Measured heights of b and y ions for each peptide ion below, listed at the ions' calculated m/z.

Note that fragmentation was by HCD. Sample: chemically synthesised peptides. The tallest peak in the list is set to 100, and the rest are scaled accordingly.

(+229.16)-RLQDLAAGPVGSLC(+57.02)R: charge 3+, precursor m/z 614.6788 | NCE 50
1100.588/1 "y11"
1054.621/6 "b8"
997.599/2 "b7"
987.504/2 "y10"
926.562/5 "b6"
916.467/4 "y9"
855.525/6 "b5"
845.430/6 "y8"
788.408/5 "y7"
742.441/31 "b4"
691.356/15 "y6"
627.414/7 "b3"
592.287/29 "y5"
535.266/4 "y4"
527.814/15 "b8++"
499.303/3 "b7++"
463.785/13 "b6++"
448.234/3 "y3"
428.266/12 "b5++"
386.271/9 "b1"
371.724/100 "b4++"
335.150/6 "y2"
314.211/13 "b3++"
250.181/3 "b2++"
193.639/13 "b1++"
175.119/31 "y1"

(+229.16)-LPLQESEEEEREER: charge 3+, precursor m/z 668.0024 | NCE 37
1284.652/2 "b9"
1192.508/2 "y9"
1155.609/2 "b8"
1026.567/4 "b7"
976.433/2 "y7"
914.444/17 "b13++"
897.524/4 "b6"
849.923/6 "b12++"
847.390/2 "y6"
830.376/100 "y13++"
810.492/10 "b5"
785.402/4 "b11++"
781.850/6 "y12++"
725.308/6 "y11++"
718.348/4 "y5"
681.450/13 "b4"
661.279/4 "y10++"
596.757/19 "y9++"
589.305/4 "y4"
553.391/29 "b3"
488.720/12 "y7++"
440.307/4 "b2"
433.204/8 "y3"
424.199/10 "y6++"
359.678/15 "y5++"
343.254/56 "b1"
304.162/17 "y2"
295.156/12 "y4++"
175.119/42 "y1"

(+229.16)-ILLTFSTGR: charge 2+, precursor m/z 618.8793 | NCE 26
569.422/42 "b3"
567.289/16 "y5"
456.338/54 "b2"
420.220/8 "y4"
343.254/100 "b1"
333.188/5 "y3"
232.140/6 "y2"
175.119/43 "y1"

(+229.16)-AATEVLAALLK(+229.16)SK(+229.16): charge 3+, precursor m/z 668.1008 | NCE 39
1530.003/2 "y10"
1400.960/3 "y9"
1301.892/12 "y8"
1188.808/21 "y7"
1182.729/7 "b10"
1117.771/20 "y6"
1069.646/16 "b9"
1046.734/17 "y5"
956.561/36 "b8"
933.650/28 "y4"
885.524/37 "b7"
851.548/9 "y12++"
820.566/34 "y3"
816.029/8 "y11++"
814.487/47 "b6"
814.013/5 "b12++"
770.497/17 "b11++"
765.505/6 "y10++"
701.403/92 "b5"
700.984/11 "y9++"
651.450/18 "y8++"
602.335/100 "b4"
594.908/21 "y7++"
559.389/19 "y6++"
523.871/22 "y5++"
473.292/26 "b3"
467.328/22 "y4++"
463.308/67 "y2"
410.786/14 "y3++"
376.276/33 "y1"
372.244/40 "b2"
301.207/57 "b1"

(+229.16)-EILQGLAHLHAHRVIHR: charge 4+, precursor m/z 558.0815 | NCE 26
1025.586/2 "y8"
959.570/3 "b15++"
954.582/36 "b7"
888.527/3 "y7"
883.545/25 "b6"
879.511/6 "y15++"
822.969/24 "y14++"
775.444/3 "b12++"
770.461/93 "b5"
758.940/79 "y13++"
730.429/16 "y12++"
713.440/25 "b4"
685.736/9 "b16+++"
673.887/100 "y11++"
671.396/4 "b10++"
640.049/4 "b15+++"
638.368/97 "y10++"
602.866/7 "b9++"
585.381/80 "b3"
569.839/86 "y9++"
569.332/6 "b13+++"
548.982/4 "y14+++"
546.324/17 "b8++"
524.330/10 "y4"
513.297/69 "y8++"
506.296/10 "y13+++"
487.288/13 "y12+++"
472.297/91 "b2"
449.594/19 "y11+++"
444.767/14 "y7++"
425.915/39 "y10+++"
425.262/4 "y3"
409.249/5 "y6++"
359.213/33 "b1"
342.534/2 "y8+++"
340.719/3 "y5++"
312.178/6 "y2"
175.119/55 "y1"

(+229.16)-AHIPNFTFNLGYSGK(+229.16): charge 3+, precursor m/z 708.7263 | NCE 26
1271.673/2 "b9"
1215.657/2 "y9"
1157.630/3 "b8"
1114.609/5 "y8"
1010.562/4 "b7"
967.541/12 "y7"
909.514/5 "b6"
853.498/15 "y6"
846.441/5 "b13++"
802.925/8 "b12++"
787.414/5 "y12++"
762.446/3 "b5"
740.414/100 "y5"
721.393/36 "b11++"
692.882/56 "b10++"
683.393/33 "y4"
636.340/83 "b9++"
579.319/13 "b8++"
557.808/2 "y8++"
551.350/39 "b3"
520.329/56 "y3"
505.785/15 "b7++"
484.274/2 "y7++"
455.261/13 "b6++"
438.266/7 "b2"
433.297/30 "y2"
427.253/3 "y6++"
381.727/7 "b5++"
376.276/23 "y1"
342.200/2 "y4++"

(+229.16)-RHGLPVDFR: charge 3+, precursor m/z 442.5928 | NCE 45
803.441/2 "y7"
693.436/4 "b4"
633.336/9 "y5"
580.352/5 "b3"
536.283/4 "y4"
523.330/1 "b2"
502.796/2 "b7++"
445.282/1 "b6++"
437.214/5 "y3"
395.748/9 "b5++"
386.271/9 "b1"
347.222/13 "b4++"
322.187/100 "y2"
290.679/15 "b3++"
262.169/7 "b2++"
193.639/3 "b1++"
175.119/43 "y1"

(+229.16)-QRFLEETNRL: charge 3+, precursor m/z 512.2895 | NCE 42
1032.568/3 "b6"
1021.531/10 "y8"
903.525/3 "b5"
874.463/17 "y7"
761.379/51 "y6"
632.336/63 "y5"
624.333/47 "b8++"
589.320/4 "y9++"
567.311/19 "b7++"
516.787/60 "b6++"
514.330/3 "b2"
503.294/58 "y4"
452.266/46 "b5++"
402.246/13 "y3"
387.745/18 "b4++"
358.229/44 "b1"
331.203/12 "b3++"
288.203/5 "y2"
257.669/59 "b2++"
132.102/9 "y1"
120.081/100 "immonium F"

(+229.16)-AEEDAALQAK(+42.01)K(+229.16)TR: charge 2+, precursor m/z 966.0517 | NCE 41
1756.984/9 "b12"
1630.896/9 "y12"
1501.854/14 "y11"
1372.811/10 "y10"
1298.679/6 "b10"
1257.784/58 "y9"
1186.747/11 "y8"
1128.573/8 "b9"
1115.710/12 "y7"
1057.536/15 "b8"
1002.626/9 "y6"
929.478/20 "b7"
874.567/17 "y5"
828.472/8 "b11++"
816.394/43 "b6"
745.357/35 "b5"
674.319/100 "b4"
633.424/10 "y3"
629.396/15 "y9++"
559.292/25 "b3"
430.250/46 "b2"
301.207/60 "b1"
276.167/9 "y2"
175.119/25 "y1"

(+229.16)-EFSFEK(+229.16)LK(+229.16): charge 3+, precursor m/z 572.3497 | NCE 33
869.424/23 "b5"
740.382/9 "b4"
678.918/100 "y7++"
670.387/40 "b7++"
613.845/46 "b6++"
605.384/51 "y6++"
593.313/13 "b3"
561.868/22 "y5++"
506.281/24 "b2"
489.360/31 "y2"
488.334/16 "y4++"
423.812/84 "y3++"
376.276/62 "y1"
359.213/68 "b1"

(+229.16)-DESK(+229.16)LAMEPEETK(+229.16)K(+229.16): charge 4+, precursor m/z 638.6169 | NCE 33
1362.734/3 "b8"
1189.719/9 "y6"
1102.651/6 "b6"
918.530/6 "b4"
859.440/6 "b11++"
817.465/6 "y10++"
794.918/9 "b10++"
760.923/9 "y9++"
736.424/15 "y13+++"
733.534/3 "y2"
726.064/3 "b13+++"
725.405/18 "y8++"
693.409/15 "y12+++"
681.871/73 "b8++"
664.399/6 "y11+++"
659.885/12 "y7++"
617.349/42 "b7++"
595.363/100 "y6++"
551.829/48 "b6++"
546.837/3 "y5++"
516.310/30 "b5++"
482.316/21 "y4++"
474.240/18 "b2"
459.768/30 "b4++"
417.794/24 "y3++"
376.276/70 "y1"
367.270/3 "y2++"
345.197/52 "b1"

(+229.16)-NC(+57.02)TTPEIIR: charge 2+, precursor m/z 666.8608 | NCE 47
989.508/2 "y8"
932.435/15 "b6"
829.478/3 "y7"
728.430/3 "y6"
706.339/24 "b4"
627.382/12 "y5"
605.291/16 "b3"
530.330/2 "y4"
504.244/17 "b2"
401.287/22 "y3"
344.213/29 "b1"
288.203/12 "y2"
175.119/100 "y1"

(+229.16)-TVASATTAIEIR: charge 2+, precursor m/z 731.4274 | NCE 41
1174.652/5 "b10"
1131.637/14 "y11"
1045.609/5 "b9"
1032.568/19 "y10"
961.531/13 "y9"
932.525/19 "b8"
874.499/6 "y8"
861.488/16 "b7"
803.462/6 "y7"
760.440/21 "b6"
702.414/6 "y6"
659.393/29 "b5"
601.367/8 "y5"
588.355/32 "b4"
530.330/5 "y4"
501.323/33 "b3"
430.286/34 "b2"
417.246/7 "y3"
331.218/64 "b1"
288.203/100 "y2"
175.119/82 "y1"

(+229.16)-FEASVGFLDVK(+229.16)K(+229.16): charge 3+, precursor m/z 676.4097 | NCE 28
1195.620/6 "b9"
967.509/1 "b7"
947.629/1 "y4"
825.995/5 "y11++"
820.440/2 "b6"
763.419/2 "b5"
761.474/6 "y10++"
725.955/4 "y9++"
682.439/2 "y8++"
664.350/2 "b4"
632.905/8 "y7++"
604.394/2 "y6++"
577.318/3 "b3"
530.860/4 "y5++"
506.281/6 "b2"
474.318/8 "y4++"
416.805/100 "y3++"
377.239/6 "b1"
376.276/6 "y1"
367.270/3 "y2++"